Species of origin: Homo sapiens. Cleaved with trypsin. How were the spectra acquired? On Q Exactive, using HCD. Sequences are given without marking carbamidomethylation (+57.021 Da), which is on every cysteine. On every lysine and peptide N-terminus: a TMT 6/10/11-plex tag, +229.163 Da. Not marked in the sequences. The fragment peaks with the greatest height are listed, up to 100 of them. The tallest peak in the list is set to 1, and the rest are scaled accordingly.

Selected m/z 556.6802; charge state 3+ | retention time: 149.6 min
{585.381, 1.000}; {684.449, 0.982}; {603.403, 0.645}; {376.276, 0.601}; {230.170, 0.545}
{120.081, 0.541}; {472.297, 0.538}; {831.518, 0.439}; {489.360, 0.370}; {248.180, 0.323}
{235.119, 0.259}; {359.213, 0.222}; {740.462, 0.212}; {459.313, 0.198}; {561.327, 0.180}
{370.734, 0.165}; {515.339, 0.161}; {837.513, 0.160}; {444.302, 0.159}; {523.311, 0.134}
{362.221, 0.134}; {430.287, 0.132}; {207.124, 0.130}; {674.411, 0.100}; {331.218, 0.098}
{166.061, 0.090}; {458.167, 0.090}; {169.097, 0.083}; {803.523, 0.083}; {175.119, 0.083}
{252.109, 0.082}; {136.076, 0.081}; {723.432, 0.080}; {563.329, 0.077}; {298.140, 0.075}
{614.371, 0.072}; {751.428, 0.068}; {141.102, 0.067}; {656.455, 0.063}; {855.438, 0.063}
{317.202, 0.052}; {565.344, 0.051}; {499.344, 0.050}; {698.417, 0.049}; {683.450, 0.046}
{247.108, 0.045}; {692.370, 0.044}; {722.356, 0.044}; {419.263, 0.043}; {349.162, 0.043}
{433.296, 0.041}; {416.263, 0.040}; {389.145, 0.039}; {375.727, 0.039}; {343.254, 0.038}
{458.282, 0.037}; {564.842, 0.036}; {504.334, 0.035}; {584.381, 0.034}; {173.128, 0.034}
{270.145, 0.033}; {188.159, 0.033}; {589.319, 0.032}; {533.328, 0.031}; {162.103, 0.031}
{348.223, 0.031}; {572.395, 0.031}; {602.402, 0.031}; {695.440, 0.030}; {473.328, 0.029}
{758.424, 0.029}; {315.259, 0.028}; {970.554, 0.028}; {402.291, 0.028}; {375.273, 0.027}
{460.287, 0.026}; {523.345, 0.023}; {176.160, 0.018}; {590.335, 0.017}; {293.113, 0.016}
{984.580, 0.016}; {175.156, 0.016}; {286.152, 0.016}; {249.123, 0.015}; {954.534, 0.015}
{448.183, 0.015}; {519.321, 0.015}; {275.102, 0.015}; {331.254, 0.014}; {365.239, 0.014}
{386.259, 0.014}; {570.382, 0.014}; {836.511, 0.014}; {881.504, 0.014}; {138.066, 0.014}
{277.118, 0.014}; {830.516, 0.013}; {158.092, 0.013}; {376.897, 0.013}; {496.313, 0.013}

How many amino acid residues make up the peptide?
A total of 10 residues.

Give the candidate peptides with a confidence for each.
ELIVFPHNLK (almost certain)

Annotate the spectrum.
b3	585.381
b4	684.449
y3	603.403
y1	376.276
intact tag	230.170
imm. F	120.081
b2	472.297
b5	831.518
y2	489.360
internal-PH	235.119
b1	359.213
y4	740.462
y4^2+	370.734
y5	837.513
a2	444.302
y4-NH3^2+	362.221
internal-PH-CO	207.124
a1	331.218
a5	803.523
internal-HN	252.109
y4-NH3	723.432
a4	656.455
y5^2+	419.263
internal-PHN	349.162
b8^2+	590.335
y6	984.580

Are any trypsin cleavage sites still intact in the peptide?
Count: 0.

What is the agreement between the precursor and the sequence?
The theoretical m/z is 556.6798, which gives an error of +0.7 ppm.

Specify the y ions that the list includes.
y1, y2, y3, y4, y5 and y6.